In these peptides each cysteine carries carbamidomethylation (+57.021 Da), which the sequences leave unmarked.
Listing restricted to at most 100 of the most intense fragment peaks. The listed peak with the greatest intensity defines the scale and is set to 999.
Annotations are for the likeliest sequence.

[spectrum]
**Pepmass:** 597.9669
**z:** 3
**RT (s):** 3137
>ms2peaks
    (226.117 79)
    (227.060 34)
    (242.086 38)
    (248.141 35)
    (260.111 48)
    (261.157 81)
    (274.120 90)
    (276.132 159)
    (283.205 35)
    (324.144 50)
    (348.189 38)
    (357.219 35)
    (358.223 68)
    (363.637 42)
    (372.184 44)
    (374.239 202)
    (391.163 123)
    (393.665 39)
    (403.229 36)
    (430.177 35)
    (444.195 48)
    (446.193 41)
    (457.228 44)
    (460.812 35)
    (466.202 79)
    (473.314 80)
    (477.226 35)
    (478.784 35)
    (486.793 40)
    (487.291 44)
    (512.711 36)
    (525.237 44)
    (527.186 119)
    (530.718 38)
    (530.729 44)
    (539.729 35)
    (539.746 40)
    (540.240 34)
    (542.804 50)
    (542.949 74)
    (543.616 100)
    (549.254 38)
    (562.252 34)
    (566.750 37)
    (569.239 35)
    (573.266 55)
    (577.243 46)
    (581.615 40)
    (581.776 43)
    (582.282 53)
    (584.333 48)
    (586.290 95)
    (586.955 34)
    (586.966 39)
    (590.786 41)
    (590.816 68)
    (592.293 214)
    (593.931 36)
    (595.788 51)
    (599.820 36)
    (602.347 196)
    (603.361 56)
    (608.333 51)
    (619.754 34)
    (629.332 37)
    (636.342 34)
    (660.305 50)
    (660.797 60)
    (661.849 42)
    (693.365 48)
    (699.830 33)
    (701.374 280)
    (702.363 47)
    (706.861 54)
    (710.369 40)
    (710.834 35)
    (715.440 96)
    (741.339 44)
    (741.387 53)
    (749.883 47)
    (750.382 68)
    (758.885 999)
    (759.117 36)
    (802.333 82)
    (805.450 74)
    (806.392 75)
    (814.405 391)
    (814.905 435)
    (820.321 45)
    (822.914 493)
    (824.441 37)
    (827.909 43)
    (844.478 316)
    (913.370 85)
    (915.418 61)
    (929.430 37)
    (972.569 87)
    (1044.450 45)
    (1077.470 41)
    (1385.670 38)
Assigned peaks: -
Matches: unidentified
Observed mass: 1790.879 Da

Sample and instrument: The specimen is from Adineta vaga. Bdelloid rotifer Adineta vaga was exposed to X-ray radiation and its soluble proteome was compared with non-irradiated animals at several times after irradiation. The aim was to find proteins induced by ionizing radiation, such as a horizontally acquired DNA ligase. The sample: material: whole animal soluble protein extract. The peptides come from proteins digested with trypsin. Spectra from timsTOF Pro.